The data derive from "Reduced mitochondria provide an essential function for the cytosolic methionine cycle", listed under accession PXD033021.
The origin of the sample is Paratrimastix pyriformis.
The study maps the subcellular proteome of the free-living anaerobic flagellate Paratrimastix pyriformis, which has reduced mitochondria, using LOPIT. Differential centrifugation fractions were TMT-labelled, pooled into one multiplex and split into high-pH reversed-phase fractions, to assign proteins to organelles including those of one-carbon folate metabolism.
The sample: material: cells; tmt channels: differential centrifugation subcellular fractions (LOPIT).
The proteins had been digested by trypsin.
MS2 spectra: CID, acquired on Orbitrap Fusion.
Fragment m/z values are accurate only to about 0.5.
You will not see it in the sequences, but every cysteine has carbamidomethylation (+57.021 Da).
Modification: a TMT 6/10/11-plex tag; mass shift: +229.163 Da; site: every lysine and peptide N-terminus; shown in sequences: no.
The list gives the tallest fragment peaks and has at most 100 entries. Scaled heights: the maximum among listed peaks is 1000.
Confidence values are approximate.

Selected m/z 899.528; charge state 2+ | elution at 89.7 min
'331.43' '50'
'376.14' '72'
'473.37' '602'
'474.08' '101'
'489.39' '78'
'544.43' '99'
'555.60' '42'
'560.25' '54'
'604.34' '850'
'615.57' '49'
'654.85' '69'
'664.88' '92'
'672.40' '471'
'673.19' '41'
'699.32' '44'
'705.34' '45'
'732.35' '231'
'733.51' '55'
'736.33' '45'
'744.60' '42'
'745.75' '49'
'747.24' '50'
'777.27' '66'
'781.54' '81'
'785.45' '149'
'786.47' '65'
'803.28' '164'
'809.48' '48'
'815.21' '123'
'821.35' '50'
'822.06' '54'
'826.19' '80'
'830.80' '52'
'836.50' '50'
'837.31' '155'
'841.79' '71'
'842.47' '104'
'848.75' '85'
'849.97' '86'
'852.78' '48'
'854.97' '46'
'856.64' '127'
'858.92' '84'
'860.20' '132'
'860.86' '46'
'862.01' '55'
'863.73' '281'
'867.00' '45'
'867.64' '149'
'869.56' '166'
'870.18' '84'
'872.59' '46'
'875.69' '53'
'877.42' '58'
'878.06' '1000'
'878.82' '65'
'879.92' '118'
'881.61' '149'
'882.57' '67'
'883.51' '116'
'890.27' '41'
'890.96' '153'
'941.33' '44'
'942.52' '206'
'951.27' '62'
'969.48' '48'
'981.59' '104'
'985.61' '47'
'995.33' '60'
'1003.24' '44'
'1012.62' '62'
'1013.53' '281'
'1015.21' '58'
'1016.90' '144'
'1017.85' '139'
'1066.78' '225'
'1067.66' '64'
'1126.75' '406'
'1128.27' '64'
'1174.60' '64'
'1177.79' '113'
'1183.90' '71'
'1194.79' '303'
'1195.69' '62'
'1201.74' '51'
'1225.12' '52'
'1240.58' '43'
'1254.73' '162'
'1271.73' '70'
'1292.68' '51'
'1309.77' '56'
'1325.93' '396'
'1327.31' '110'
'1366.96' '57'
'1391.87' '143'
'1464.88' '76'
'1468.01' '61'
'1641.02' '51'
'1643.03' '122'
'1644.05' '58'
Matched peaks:
  376.14 y1
  473.37 y2
  544.43 y3
  615.57 y4
  672.40 y5
  785.45 y6
  856.64 y7
  1066.78 y9
  1194.79 y10
  1309.77 y11
  1366.96 y12
  1468.01 y13
  331.43 b1
  489.39 b3
  604.34 b4
  732.35 b5
  942.52 b7
  1013.53 b8
  1126.75 b9
  1254.73 b11
  1325.93 b12
  1177.79 y10-NH3
  985.61 a8
  733.51 b5 isotope
  786.47 y6 isotope
  1067.66 y9 isotope
  1195.69 y10 isotope
Proposed peptide: TTGDQPLAIGAAPK - firm, 99%
Molecular formula: C74[13C]8H138N18[15N]2O24 | Monoisotopic mass: 1797.0402 Da | Intensity explained: 44% | Bonds covered: 12 of 13 | Stretches of unproven order: P6-L7